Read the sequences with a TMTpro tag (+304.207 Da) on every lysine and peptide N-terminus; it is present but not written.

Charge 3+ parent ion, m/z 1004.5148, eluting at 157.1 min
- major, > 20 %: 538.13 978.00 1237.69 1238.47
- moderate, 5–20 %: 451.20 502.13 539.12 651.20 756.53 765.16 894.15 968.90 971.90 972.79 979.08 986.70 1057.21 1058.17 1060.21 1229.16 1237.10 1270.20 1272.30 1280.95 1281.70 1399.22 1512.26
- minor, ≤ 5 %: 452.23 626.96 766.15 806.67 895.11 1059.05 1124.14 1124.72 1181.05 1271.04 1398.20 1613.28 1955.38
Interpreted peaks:
* 451.20 = y1+ +K
* 538.13 = y2+ +S
* 651.20 = y3+ +I
* 765.16 = y4+ +N
* 894.15 = y5+ +E
* 1057.21 = y6+ +Y
* 1124.72 = y16++
* 1270.20 = b8+
* 1398.20 = b9+ +Q
* 756.53 = b10++ +L
* 806.67 = b11++ +T
* 978.00 = b14++ +DQV
* 1124.14 = b16++ +YE
* 1237.69 = b18++ +NI
* 1280.95 = b19++ +S
* 968.90 = b14-H2O++
* 1272.30 = b19-H2O++ or b19-NH3++
* 452.23 = y1+ iso1
* 539.12 = y2+ iso1
* 766.15 = y4+ iso1
* 895.11 = y5+ iso1
* 1271.04 = b8+ iso1
Suggested sequence: ELSEQESYQLTDQVYENISK, 99%
Modifications: only the fixed ones; Formula: C119[13C]14H209N27[15N]4O47; Precursor mass error: -1.4 ppm; Share of listed intensity explained: 63%; Bond coverage: 11 of 19; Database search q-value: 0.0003; Measured neutral mass: 3010.523 Da; Order not fixed by the main ion series: E1-E4, Q5-Y8, D12-V14

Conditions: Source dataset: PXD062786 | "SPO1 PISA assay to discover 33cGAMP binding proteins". Sample species: Bacillus phage SPO1. Sample details: material: phage-infected cell lysate; extract: soluble protein after heat treatment (PISA); multiplexed conditions: buffer control, 3′3′-cGAMP 200 µM, 3′3′-cGG 200 µM; heat gradient 48–58 °C. Protein cleavage by trypsin. The instrument was Orbitrap Eclipse, and the fragmentation method was CID. The fragment scans are low resolution (about ±0.5 m/z).